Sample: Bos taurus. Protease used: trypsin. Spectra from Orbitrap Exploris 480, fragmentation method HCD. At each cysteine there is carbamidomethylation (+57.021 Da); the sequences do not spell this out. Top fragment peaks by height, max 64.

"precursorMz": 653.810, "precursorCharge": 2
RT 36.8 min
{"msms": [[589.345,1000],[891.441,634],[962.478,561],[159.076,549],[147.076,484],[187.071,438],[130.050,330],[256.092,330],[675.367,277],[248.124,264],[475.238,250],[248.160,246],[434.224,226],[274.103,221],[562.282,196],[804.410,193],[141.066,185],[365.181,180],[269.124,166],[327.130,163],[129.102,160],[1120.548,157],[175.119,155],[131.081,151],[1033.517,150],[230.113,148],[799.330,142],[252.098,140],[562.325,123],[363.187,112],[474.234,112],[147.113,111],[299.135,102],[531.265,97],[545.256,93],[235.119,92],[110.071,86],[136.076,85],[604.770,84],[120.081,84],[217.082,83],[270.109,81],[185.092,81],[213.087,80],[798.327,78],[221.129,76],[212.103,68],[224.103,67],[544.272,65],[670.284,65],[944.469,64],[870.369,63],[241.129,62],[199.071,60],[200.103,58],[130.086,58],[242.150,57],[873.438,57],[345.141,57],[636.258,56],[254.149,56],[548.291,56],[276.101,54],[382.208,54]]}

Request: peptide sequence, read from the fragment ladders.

The neutral mass of the precursor (m/z 653.810, 2+) is 1305.605 Da.

The y series is read from the C-terminus and starts from water plus a proton (19.018):
y1 147.113: +128.095 = K
y2 248.160: +101.047 = T
y3 363.187: +115.027 = D
y4 434.224: +71.037 = A
y5 562.282: +128.058 = Q
y6 675.367: +113.085 = L/I
y7 804.410: +129.043 = E
y8 891.441: +87.031 = S
y9 962.478: +71.037 = A
y10 1033.517: +71.039 = A
y11 1120.548: +87.031 = S
Subtract the last y ion from the whole peptide (MH+): 186.06 = perhaps W, or A + D, or E + G (order unknown)

b series | from N-terminus | start H+ (1.007):
b ion 187.071: +186.064 = perhaps W, or A + D, or E + G (order unknown)
b ion 274.103: +87.032 = S
b ion 345.141: +71.038 = A

The steps fix (186.064 Da)SAASELQADTK, where a mass stands for residues that they leave open. Read L as L or I.

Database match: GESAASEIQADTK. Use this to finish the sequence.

186.064: GE, 186.064 by calculation
The peptide's calculated mass is 1305.605 Da.

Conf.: high, 99%
Assignments: y8+ = 891.441 | y9+ = 962.478 | a2+ = 159.076 | b2+ = 187.071 | b3-H2O+ = 256.092 | y6+ = 675.367 | y2+ = 248.160 | y4+ = 434.224 | b3+ = 274.103 | y5+ = 562.282 | y7+ = 804.410 | b4-H2O+ = 327.130 | y1-H2O+ = 129.102 | y11+ = 1120.548 | y10+ = 1033.517 | int. SAA = 230.113 | y3+ = 363.187 | y1+ = 147.113 | y5-NH3+ = 545.256 | int. ES = 217.082 | int. SAA-H2O = 212.103 | y5-H2O+ = 544.272 | y9-H2O+ = 944.469 | int. ES-H2O = 199.071 | int. QA = 200.103 | y1-NH3+ = 130.086 | int. IQ = 242.150 | y8-H2O+ = 873.438 | b4+ = 345.141